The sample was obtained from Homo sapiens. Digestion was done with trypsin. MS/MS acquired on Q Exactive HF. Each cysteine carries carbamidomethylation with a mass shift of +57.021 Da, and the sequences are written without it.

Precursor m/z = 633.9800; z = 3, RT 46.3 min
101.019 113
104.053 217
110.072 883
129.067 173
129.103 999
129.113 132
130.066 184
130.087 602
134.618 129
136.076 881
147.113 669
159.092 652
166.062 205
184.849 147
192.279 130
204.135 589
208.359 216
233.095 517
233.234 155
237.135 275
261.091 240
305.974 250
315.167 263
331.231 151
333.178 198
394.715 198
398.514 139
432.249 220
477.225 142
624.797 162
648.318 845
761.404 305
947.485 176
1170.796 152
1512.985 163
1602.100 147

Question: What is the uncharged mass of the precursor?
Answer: 1898.918 Da, found by subtracting 1.00728 from the m/z and multiplying the difference by 3.

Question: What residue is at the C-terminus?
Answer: Lysine, symbol K.

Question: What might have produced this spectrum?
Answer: MEIHKNEAWLSEVEGK
Confidence in the match: 99%
Next best: none

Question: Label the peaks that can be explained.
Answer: 104.053 -> imm. M | 110.072 -> imm. H | 129.103 -> y1-H2O | 130.087 -> y1-NH3 | 147.113 -> y1 | 159.092 -> imm. W | 204.135 -> y2 | 233.095 -> a2 | 261.091 -> b2 | 315.167 -> y3-H2O | 333.178 -> y3 | 432.249 -> y4 | 477.225 -> b8(2+) | 648.318 -> y6 | 761.404 -> y7 | 947.485 -> y8

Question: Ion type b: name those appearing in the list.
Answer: b2 and b8.